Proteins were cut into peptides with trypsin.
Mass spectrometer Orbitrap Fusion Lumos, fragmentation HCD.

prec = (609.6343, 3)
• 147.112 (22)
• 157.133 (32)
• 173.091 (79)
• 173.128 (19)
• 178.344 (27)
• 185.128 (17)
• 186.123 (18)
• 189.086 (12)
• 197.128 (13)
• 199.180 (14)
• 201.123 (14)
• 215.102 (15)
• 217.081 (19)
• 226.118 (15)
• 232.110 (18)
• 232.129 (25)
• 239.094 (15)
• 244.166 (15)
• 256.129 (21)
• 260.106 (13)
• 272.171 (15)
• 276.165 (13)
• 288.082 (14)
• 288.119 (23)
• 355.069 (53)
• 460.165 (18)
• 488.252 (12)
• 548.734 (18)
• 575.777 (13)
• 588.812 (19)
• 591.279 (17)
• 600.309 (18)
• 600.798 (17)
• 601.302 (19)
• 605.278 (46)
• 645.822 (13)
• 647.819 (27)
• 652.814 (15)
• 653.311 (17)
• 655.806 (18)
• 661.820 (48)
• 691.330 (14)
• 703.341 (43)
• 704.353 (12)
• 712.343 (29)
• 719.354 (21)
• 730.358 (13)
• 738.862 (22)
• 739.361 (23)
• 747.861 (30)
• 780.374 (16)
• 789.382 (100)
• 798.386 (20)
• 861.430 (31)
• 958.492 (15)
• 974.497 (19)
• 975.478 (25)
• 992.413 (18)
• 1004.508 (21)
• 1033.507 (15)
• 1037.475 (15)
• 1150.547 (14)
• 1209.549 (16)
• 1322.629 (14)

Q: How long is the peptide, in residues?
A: Residues: 18.

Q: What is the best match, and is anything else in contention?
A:
- TADGDEGGKHQLITATVN, probability 99%

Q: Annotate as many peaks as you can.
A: b2 173.09, TV-CO internal 173.13, GK internal 186.12, TV internal 201.12, y2-NH3 215.10, y2 232.13, DGD internal 288.08, b3 288.12, b5 460.17, b11++ 548.73, b12++ 605.28, b13-H2O++ 652.81, b13-NH3++ 653.31, b13++ 661.82, b14-H2O++ 703.34, b14++ 712.34, b15-H2O++ 738.86, b15-H2O++ 13C 739.36, b15++ 747.86, b16-H2O++ 789.38, b16++ 798.39, b12 1209.55, b13 1322.63

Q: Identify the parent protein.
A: Oxygen-evolving enhancer protein 2-1, chloroplastic (PSBP1, Q42029), residues 212 to 229 (not unique: other genes encoding it, 2).

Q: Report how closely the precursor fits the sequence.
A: The deviation from the calculated m/z of 609.6341 is +0.2 ppm.

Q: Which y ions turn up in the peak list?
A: y2.

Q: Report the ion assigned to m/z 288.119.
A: The signal at m/z 288.119 corresponds to b3, namely the first 3 residues (TAD), charge 1+.